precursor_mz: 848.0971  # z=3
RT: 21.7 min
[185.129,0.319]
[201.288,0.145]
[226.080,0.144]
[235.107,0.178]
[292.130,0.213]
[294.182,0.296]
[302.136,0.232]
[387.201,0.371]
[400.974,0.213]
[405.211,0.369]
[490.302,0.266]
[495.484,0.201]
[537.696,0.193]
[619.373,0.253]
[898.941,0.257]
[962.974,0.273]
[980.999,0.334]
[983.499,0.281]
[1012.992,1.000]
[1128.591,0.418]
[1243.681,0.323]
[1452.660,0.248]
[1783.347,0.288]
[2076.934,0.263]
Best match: LGFSITEAVDGEDGLNKLEM[+15.9949]LFK (uncertain, 60%); none of these (uncertain, 40%)
Observed mass: 2541.269 Da
Ion assignments: GFS internal (292.130), y2 (294.182), TEA internal (302.136), b4-H2O (387.201), b4 (405.211), y4-CH4SO (490.302), y18-CH4SO²⁺ (980.999), y18²⁺ (1012.992)

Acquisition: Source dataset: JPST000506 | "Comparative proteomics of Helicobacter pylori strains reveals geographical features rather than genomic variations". Sample details: organism: Helicobacter pylori. Enzymatic digestion was performed using trypsin.